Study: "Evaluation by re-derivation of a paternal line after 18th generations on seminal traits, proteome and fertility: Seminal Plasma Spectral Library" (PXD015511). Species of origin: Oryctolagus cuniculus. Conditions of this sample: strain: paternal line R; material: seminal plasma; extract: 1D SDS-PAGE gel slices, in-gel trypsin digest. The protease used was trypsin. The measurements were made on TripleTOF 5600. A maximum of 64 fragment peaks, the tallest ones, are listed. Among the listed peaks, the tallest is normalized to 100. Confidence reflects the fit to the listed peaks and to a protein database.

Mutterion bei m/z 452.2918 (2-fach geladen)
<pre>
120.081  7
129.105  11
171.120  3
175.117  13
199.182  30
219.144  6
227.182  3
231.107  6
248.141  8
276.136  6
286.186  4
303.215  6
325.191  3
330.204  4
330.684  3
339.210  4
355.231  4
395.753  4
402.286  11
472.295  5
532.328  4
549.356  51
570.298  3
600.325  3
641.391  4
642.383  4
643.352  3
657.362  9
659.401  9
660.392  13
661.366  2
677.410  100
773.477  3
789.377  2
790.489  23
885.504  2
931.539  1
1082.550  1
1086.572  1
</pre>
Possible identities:
#1 LIQFVKR - almost certain
Mods: none | Calculated monoisotopic mass: 902.5702 Da | Matched intensity: 76% | Precursor neutral mass: 902.569 Da | Order not shown by the fragments: none
Marked peaks:
120.081	imm(F)
175.117	y1
199.182	a2
248.141	int(QF-CO)
276.136	int(QF)
286.186	y2-NH3
303.215	y2
339.210	y5 2+
355.231	b3
395.753	y6 2+
402.286	y3
532.328	y4-NH3
549.356	y4
660.392	y5-NH3
677.410	y5
773.477	y6-NH3
790.489	y6